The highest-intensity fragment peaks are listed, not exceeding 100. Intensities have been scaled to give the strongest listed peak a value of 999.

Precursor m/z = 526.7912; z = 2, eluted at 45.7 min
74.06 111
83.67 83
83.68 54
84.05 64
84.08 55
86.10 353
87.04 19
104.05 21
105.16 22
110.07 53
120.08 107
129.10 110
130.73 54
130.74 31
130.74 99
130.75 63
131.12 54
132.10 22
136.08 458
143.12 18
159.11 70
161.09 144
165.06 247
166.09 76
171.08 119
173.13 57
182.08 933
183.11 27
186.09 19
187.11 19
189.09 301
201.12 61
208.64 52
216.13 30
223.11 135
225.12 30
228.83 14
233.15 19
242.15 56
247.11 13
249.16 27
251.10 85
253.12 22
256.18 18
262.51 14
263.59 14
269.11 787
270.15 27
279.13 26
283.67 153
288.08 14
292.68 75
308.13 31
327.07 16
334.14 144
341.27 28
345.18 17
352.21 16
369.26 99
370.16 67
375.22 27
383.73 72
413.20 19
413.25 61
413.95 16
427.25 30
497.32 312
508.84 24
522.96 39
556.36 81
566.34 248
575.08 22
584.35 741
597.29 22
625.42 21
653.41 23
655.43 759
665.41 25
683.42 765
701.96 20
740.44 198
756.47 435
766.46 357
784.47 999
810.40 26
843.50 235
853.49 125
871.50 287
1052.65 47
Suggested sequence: RVIQSVTSY
Confidence in the match: high
Mods: none
Intensity explained: 80%
Bond coverage: 7 of 8
Species: Homo sapiens
Measured neutral mass: 1051.568 Da
Order taken from the database: R1-V2
Labelled peaks: {"74.06": "imm(T)", "84.05": "imm(Q-NH3)", "86.10": "imm(L/I)", "136.08": "imm(Y)", "159.11": "SV-CO internal", "161.09": "TS-CO internal", "171.08": "TS-H2O internal", "173.13": "VT-CO internal", "182.08": "y1", "183.11": "VT-H2O internal", "187.11": "SV internal", "189.09": "TS internal", "201.12": "VT internal", "242.15": "IQ internal", "249.16": "b4(2+)", "251.10": "y2-H2O", "256.18": "b2", "269.11": "y2", "283.67": "b5-H2O(2+)", "292.68": "b5(2+)", "341.27": "a3", "369.26": "b3", "370.16": "y3", "383.73": "b7-H2O(2+)", "427.25": "b8-H2O(2+)", "497.32": "b4", "556.36": "a5", "566.34": "b5-H2O", "584.35": "b5", "655.43": "a6", "665.41": "b6-H2O", "683.42": "b6", "756.47": "a7", "766.46": "b7-H2O", "784.47": "b7", "843.50": "a8", "853.49": "b8-H2O", "871.50": "b8"}

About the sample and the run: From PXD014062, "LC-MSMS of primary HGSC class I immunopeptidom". Sample source (organism): Homo sapiens. The peptides were measured without protease digestion. What were the spectra measured on? Q Exactive HF.